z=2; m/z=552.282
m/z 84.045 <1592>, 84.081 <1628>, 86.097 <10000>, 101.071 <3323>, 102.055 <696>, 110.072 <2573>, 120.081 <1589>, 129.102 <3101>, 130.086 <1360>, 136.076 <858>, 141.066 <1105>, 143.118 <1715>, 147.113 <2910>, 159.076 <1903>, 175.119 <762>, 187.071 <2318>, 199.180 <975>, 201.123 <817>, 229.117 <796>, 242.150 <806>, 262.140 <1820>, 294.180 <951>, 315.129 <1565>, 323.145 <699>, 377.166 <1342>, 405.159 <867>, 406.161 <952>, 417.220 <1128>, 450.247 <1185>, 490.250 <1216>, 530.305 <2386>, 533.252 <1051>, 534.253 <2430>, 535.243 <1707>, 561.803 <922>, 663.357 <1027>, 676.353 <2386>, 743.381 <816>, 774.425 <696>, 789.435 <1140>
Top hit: GEQLSVLDDK (99%)
PTMs: none
Calculated mass: 1102.5506 Da
Matched intensity: 62%
Bonds covered: 7 of 9
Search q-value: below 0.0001
Protein: Vesicle-trafficking protein SEC22b (NEMVEDRAFT_v1g165401, A7S1V0)
Organism: Nematostella vectensis
Measured neutral mass: 1102.549 Da
Labelled peaks:
m/z 84.045 <1592> "immonium E-H2O", 84.081 <1628> "immonium K-NH3", 86.097 <10000> "immonium L/I", 101.071 <3323> "immonium Q", 102.055 <696> "immonium E", 110.072 <2573> "?", 120.081 <1589> "?", 129.102 <3101> "y1-H2O", 130.086 <1360> "y1-NH3", 136.076 <858> "?", 141.066 <1105> "?", 143.118 <1715> "?", 147.113 <2910> "y1", 159.076 <1903> "a2", 175.119 <762> "?", 187.071 <2318> "b2", 199.180 <975> "?", 201.123 <817> "int. LS", 229.117 <796> "int. LD", 242.150 <806> "int. QL", 262.140 <1820> "y2", 294.180 <951> "?", 315.129 <1565> "b3", 323.145 <699> "?", 377.166 <1342> "y3", 405.159 <867> "?", 406.161 <952> "?", 417.220 <1128> "?", 450.247 <1185> "y8-H2O^2", 490.250 <1216> "y4", 530.305 <2386> "?", 533.252 <1051> "?", 534.253 <2430> "?", 535.243 <1707> "?", 561.803 <922> "?", 663.357 <1027> "?", 676.353 <2386> "y6", 743.381 <816> "?", 774.425 <696> "?", 789.435 <1140> "y7"

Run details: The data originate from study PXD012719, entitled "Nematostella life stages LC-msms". The sample originates from Nematostella vectensis. For digestion, trypsin was used. These are HCD spectra acquired on Q Exactive.